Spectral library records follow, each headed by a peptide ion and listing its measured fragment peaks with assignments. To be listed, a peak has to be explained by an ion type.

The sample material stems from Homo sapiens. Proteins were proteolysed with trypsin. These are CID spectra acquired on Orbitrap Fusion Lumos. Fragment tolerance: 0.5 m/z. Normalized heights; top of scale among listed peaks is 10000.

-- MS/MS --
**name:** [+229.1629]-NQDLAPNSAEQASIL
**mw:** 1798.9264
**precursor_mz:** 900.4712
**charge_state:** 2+
771.5|10000 "b5"
1029.6|5618 "y10"
700.4|4422 "b4"
1100.6|2590 "y11"
1269.7|1326 "b10"
1140.7|1200 "b9"
1468.8|603 "b12"
1397.7|556 "b11"
1069.6|482 "b8"
1030.6|453 "y10 isotope"
982.6|385 "b7"
1537.8|352 "b13-H2O"
ID confidence: high, 99%

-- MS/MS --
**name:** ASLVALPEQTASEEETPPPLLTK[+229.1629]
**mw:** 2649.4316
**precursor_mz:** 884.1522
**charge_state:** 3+
497.9|10000 "y7 2+"
1048.6|7412 "y17 2+"
994.7|4951 "y7"
1656.8|4585 "b16"
1039.6|3115 "y17-H2O 2+"
555.4|2384 "b6"
449.4|1678 "y6 2+"
1105.2|1554 "y18 2+"
897.6|1375 "y6"
800.6|1226 "y5"
829.0|1181 "b16 2+"
1140.7|1058 "y19 2+"
477.4|978 "y2"
1095.9|977 "y8"
537.4|967 "b6-H2O"
590.5|967 "y3"
1657.8|741 "b16 isotope"
1638.8|706 "b16-H2O"
1087.7|676 "b21 2+"
376.3|573 "y1"
781.5|570 "b8"
785.5|563 "y12 2+"
995.7|505 "y7 isotope"
548.4|488 "y8 2+"
ID confidence: high, 99%

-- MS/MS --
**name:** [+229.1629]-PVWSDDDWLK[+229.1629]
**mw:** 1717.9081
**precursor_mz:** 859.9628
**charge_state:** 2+
675.4|10000 "y3"
1044.5|9946 "b7"
814.5|4480 "b5"
929.5|4180 "b6"
905.6|4072 "y5"
790.5|3801 "y4"
1293.7|3533 "y8"
1107.6|3179 "y7"
1343.7|2288 "b9"
376.3|2257 "y1"
426.4|2012 "b2"
612.4|1859 "b3"
1230.7|1520 "b8"
851.0|1321 "parent-H2O 2+"
398.3|1108 "a2"
489.4|1060 "y2"
1020.6|1000 "y6"
1392.7|833 "y9"
699.5|748 "b4"
584.4|654 "a3"
1045.6|492 "b7 isotope"
930.3|393 "b6 isotope"
815.4|364 "b5 isotope"
ID confidence: high, 99%